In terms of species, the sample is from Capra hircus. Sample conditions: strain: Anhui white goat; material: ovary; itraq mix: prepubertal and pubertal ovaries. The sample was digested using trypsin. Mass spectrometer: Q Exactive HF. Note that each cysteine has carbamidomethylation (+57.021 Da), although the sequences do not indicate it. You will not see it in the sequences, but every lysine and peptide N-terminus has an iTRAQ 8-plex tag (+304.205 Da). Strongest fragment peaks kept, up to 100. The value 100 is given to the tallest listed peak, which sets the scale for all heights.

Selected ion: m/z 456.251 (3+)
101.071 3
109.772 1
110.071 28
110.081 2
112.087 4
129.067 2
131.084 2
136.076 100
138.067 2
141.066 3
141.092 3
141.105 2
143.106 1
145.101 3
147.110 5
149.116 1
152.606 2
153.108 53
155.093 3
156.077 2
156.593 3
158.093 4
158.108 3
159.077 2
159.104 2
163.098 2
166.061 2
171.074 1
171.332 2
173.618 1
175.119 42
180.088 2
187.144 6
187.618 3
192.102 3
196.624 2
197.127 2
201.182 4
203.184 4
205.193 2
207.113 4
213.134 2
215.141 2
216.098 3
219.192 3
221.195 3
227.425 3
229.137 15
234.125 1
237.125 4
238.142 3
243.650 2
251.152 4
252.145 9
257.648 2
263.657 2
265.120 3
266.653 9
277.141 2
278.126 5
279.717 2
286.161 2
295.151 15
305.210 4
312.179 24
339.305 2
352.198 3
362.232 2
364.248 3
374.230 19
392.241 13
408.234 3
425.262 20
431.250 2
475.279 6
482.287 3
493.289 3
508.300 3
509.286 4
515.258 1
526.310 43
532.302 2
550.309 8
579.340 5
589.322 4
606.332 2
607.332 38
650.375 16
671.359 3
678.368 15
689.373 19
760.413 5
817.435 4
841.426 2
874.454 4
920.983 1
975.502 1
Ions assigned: {"101.071": "internal GA-CO", "110.071": "imm. H", "112.087": "imm. R-NH3", "129.067": "internal GA", "136.076": "imm. Y", "141.066": "internal TG-H2O", "156.593": "y_2++", "158.093": "y_1-NH3", "159.077": "internal TG", "175.119": "y_1", "187.144": "internal TI-CO", "197.127": "internal TI-H2O", "213.134": "y_3++", "215.141": "internal TI", "216.098": "internal TGG", "237.125": "internal YT-CO", "251.152": "internal IH", "263.657": "y_4++", "265.120": "internal YT", "295.151": "y_2-NH3", "305.210": "cleaved tag", "312.179": "y_2", "352.198": "internal TIH", "364.248": "a_1", "392.241": "b_1", "408.234": "y_3-NH3", "425.262": "y_3", "475.279": "b_2-H2O", "493.289": "b_2", "508.300": "y_4-H2O", "509.286": "y_4-NH3", "515.258": "internal YTIH", "526.310": "y_4", "532.302": "b_3-H2O", "550.309": "b_3", "579.340": "a_4", "589.322": "b_4-H2O", "607.332": "b_4", "650.375": "a_5", "671.359": "y_5-H2O", "678.368": "b_5", "689.373": "y_5", "760.413": "y_6", "817.435": "y_7", "841.426": "b_6", "874.454": "y_8", "975.502": "y_9"}
Call: STGGAYTIHR (0.99)
Elemental formula: C52[13C]7H95N18[15N]O18